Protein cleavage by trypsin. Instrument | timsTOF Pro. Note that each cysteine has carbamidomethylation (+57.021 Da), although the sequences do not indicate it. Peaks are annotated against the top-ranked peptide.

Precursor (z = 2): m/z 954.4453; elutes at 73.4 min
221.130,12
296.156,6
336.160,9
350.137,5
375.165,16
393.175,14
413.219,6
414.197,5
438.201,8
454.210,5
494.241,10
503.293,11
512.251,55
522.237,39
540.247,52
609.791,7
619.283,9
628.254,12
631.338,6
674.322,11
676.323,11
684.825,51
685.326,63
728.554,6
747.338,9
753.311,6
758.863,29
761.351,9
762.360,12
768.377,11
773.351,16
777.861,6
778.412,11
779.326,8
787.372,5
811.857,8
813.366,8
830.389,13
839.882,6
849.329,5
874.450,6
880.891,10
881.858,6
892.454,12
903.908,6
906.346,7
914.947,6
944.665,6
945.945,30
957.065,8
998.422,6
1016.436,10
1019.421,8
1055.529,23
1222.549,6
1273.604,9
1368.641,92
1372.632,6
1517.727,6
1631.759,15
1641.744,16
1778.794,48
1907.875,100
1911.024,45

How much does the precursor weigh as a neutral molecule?
1906.876 Da, where the mass equals 2 times (m/z − 1.00728).

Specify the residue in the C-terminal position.
It is lysine (K).

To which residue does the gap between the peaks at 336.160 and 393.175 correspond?
Difference 57.015, in line with glycine (G) (residue mass 57.021).

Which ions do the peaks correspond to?
m/z 631.338: y5
m/z 778.412: y6
m/z 892.454: y7
m/z 1055.529: y8
m/z 1368.641: y11
m/z 684.825: y11++
m/z 830.389: y14++
m/z 903.908: y15++
m/z 336.160: b3
m/z 393.175: b4
m/z 540.247: b5
m/z 1016.436: b9
m/z 874.450: y7-H2O
m/z 676.323: y11-NH3++
m/z 777.861: y13-H2O++
m/z 1641.744: y14-H2O
m/z 375.165: b4-H2O
m/z 522.237: b5-H2O
m/z 619.283: b6-H2O
m/z 998.422: b9-H2O
m/z 221.130: a2
m/z 512.251: a5
m/z 945.945: p-NH3++
m/z 1907.875: p
m/z 685.326: y11++ isotope

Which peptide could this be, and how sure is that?
TFSGFPSEYNFQENLK (prob. 99%)

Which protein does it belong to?
Heme-binding protein soul2 (soul2, A0A060WVW2, Oncorhynchus mykiss), residues 148 to 163; number of other genes with the same peptide: 1.